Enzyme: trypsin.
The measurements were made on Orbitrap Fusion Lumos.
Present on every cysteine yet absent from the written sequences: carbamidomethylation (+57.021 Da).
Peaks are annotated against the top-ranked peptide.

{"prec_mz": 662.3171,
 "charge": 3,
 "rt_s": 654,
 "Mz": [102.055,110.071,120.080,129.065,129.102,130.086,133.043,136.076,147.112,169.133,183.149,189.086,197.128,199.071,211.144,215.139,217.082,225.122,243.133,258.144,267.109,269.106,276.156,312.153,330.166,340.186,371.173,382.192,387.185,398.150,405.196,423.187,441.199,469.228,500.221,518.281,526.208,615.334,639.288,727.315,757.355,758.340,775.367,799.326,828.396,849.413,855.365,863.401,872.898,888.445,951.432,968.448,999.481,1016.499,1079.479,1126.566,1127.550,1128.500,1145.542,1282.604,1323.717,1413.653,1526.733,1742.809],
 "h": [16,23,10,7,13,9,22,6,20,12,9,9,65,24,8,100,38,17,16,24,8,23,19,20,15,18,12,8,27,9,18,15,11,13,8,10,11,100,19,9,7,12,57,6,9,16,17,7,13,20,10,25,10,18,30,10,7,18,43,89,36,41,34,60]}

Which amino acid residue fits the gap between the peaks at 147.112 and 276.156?
A gap of 129.044 fits glutamate (E), residue mass 129.043.

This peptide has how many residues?
Length: 16 residues.

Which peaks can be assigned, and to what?
147.112 is y1 | 276.156 is y2 | 405.196 is y3 | 518.281 is y4 | 615.334 is y5 | 775.367 is y6 | 888.445 is y7 | 1016.499 is y8 | 1145.542 is y9 | 1282.604 is y10 | 1413.653 is y11 | 1526.733 is y12 | 828.396 is y13(2+) | 1742.809 is y14 | 243.133 is b2 | 330.166 is b3 | 129.102 is y1-H2O | 130.086 is y1-NH3 | 258.144 is y2-H2O | 387.185 is y3-H2O | 757.355 is y6-H2O | 758.340 is y6-NH3 | 999.481 is y8-NH3 | 1127.550 is y9-H2O | 863.401 is y14-NH3(2+) | 225.122 is b2-H2O | 312.153 is b3-H2O | 441.199 is b4-H2O | 951.432 is b8-H2O | 1079.479 is b9-H2O | 102.055 is a1 | 215.139 is a2 | 183.149 is internal-PL-CO | 189.086 is internal-SE-CO | 199.071 is internal-SE-H2O | 211.144 is internal-PL | 217.082 is internal-SE | 267.109 is internal-HE | 269.106 is internal-MH | 340.186 is internal-PLE | 371.173 is internal-ICP | 382.192 is internal-IMH | 398.150 is internal-MHE | 469.228 is internal-PLEE | 500.221 is internal-CPLE | 526.208 is internal-MHEQ | 110.071 is Imm-H | 133.043 is Imm-C(cam)

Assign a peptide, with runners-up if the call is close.
* ELSEIMHEQICPLEEK (firm)

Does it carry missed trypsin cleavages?
The peptide contains none.

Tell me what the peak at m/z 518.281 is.
The peak at m/z 518.281 comes from y4, that is, the last 4 residues (LEEK), charge 1+.

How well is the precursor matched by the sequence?
Since the calculated m/z is 662.3167, the error works out to +0.7 ppm.